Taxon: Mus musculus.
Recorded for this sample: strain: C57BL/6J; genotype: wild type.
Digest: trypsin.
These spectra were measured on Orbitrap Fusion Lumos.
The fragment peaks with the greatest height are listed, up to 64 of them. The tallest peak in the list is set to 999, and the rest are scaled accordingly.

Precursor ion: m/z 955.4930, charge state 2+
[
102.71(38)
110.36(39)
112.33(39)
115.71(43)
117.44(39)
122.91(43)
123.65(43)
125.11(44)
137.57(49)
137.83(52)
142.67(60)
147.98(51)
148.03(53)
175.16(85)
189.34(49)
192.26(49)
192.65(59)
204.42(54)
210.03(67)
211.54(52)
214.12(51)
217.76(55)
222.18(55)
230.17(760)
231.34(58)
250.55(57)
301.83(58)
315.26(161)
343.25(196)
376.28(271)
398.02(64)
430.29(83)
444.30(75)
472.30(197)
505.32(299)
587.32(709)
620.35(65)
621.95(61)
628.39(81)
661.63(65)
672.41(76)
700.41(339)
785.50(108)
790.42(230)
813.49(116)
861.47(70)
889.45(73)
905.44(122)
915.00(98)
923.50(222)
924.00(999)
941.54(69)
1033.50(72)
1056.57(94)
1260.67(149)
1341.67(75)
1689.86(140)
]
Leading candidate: (+229.16)-LEDLLQDSM(+15.99)DEK(+229.16)
Probability correct: 99%
Modifications: a TMT 6/10/11-plex tag on the N-terminus, oxidation on M9 and a TMT 6/10/11-plex tag on K12 | Error: -2.2 ppm | Share of listed intensity explained: 57% | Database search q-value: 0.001 | Taxon: Mus musculus | Observed mass: 1908.971 Da
Annotated peaks:
mz,ion
230.17,cleaved tag
587.32,b3
700.41,b4
505.32,y2
376.28,y1
790.42,y5-CH4SO
923.50,precursor-CH4SO++
472.30,b2
343.25,b1
315.26,a1
905.44,y6-CH4SO
813.49,b5
785.50,a5
1056.57,b7
672.41,a4
1341.67,b10-CH4SO
444.30,a2
1033.50,y7-CH4SO
941.54,b6
620.35,y3